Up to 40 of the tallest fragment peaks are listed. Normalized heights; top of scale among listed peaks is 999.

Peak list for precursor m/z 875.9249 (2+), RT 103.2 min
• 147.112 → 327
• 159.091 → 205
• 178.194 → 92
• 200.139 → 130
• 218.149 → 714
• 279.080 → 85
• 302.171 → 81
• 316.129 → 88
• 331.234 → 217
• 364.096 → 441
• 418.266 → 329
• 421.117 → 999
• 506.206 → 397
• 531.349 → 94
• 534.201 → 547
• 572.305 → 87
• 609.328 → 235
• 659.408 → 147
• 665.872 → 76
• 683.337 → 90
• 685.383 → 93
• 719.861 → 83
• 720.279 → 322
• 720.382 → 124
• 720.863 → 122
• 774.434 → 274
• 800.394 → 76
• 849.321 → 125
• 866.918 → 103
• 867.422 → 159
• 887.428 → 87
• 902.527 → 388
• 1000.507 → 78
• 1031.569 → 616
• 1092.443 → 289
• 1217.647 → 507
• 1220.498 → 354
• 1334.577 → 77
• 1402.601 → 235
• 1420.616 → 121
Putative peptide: C[+39.9949]YGGLWEKDQLSIAK 70%
Precursor neutral mass: 1749.835 Da
Peaks accounted for:
• 147.112 → 327 [y1+]
• 159.091 → 205 [immonium W]
• 178.194 → 92 [n/a]
• 200.139 → 130 [y2-H2O+]
• 218.149 → 714 [y2+]
• 279.080 → 85 [a2+]
• 302.171 → 81 [n/a]
• 316.129 → 88 [int WE]
• 331.234 → 217 [y3+]
• 364.096 → 441 [b3+]
• 418.266 → 329 [y4+]
• 421.117 → 999 [b4+]
• 506.206 → 397 [a5+]
• 531.349 → 94 [y5+]
• 534.201 → 547 [b5+]
• 572.305 → 87 [n/a]
• 609.328 → 235 [y10++]
• 659.408 → 147 [y6+]
• 665.872 → 76 [y11++]
• 683.337 → 90 [n/a]
• 685.383 → 93 [n/a]
• 719.861 → 83 [n/a]
• 720.279 → 322 [b6+]
• 720.382 → 124 [n/a]
• 720.863 → 122 [n/a]
• 774.434 → 274 [y7+]
• 800.394 → 76 [n/a]
• 849.321 → 125 [b7+]
• 866.918 → 103 [parent-H2O++]
• 867.422 → 159 [parent-H2O++ isotope]
• 887.428 → 87 [n/a]
• 902.527 → 388 [y8+]
• 1000.507 → 78 [n/a]
• 1031.569 → 616 [y9+]
• 1092.443 → 289 [b9+]
• 1217.647 → 507 [y10+]
• 1220.498 → 354 [b10+]
• 1334.577 → 77 [n/a]
• 1402.601 → 235 [b12-H2O+]
• 1420.616 → 121 [b12+]

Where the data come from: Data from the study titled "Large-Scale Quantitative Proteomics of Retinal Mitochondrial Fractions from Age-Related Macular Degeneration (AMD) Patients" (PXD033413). Source organism: Homo sapiens. Sample conditions: material: retinal pigment epithelium, organelle-enriched fraction; clinical group: early AMD (Minnesota Grading System stage 2). The digestion used trypsin. Run on Orbitrap Fusion Lumos.